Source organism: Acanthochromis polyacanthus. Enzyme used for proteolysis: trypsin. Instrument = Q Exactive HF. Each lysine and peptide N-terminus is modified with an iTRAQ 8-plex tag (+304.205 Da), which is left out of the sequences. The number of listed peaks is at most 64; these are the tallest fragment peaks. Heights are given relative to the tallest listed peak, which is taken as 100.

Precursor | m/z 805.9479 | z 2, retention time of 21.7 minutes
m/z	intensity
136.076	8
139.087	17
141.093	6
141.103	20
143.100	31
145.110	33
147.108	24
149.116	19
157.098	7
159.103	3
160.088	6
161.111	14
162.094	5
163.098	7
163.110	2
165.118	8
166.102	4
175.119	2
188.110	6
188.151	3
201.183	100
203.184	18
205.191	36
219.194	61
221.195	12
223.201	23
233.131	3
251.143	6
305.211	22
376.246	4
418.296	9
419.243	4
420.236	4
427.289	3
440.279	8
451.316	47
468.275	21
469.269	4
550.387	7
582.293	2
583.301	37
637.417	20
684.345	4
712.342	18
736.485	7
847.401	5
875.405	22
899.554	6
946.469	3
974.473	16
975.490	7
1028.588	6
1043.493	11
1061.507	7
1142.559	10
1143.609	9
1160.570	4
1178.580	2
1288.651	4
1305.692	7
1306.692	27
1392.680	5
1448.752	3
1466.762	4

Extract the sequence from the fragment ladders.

Precursor m/z 805.9479, charge 2+, neutral mass 1609.881 Da.

y series read C-terminus first; origin at water plus a proton (19.018):
y1 451.316: +432.298 = K(+304.21)
y2 550.387: +99.071 = V
y3 637.417: +87.030 = S
y4 736.485: +99.068 = V
y5 899.554: +163.069 = Y
y6 1028.588: +129.034 = E
y7 1143.609: +115.021 = D
From: last y ion; to: whole peptide (MH+); difference: 467.28 = Y with the terminal +304.21

b ions in order from the N-terminus, measured from a proton (1.007):
b1 468.275: +467.268 = Y with the terminal +304.21
b2 583.301: +115.026 = D
b3 712.342: +129.041 = E
b4 875.405: +163.063 = Y
b5 974.473: +99.068 = V
b6 1061.507: +87.034 = S
b7 1160.570: +99.063 = V
Between the last b ion and the whole peptide (MH+ - H2O): 432.31 = K(+304.21)

The assignment is YDEYVSVK, and calculation gives its mass as 1609.881 Da.

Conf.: firm
Fragment ions:
y1 451.316
b2 583.301
tag ion 305.211
b4 875.405
b1 468.275
y3 637.417
b3 712.342
b5 974.473
b6-H2O 1043.493
b7-H2O 1142.559
y7 1143.609
a1 440.279
immonium Y 136.076
b6 1061.507
y4 736.485
y2 550.387
y6 1028.588
y5 899.554
a3 684.345
b7 1160.570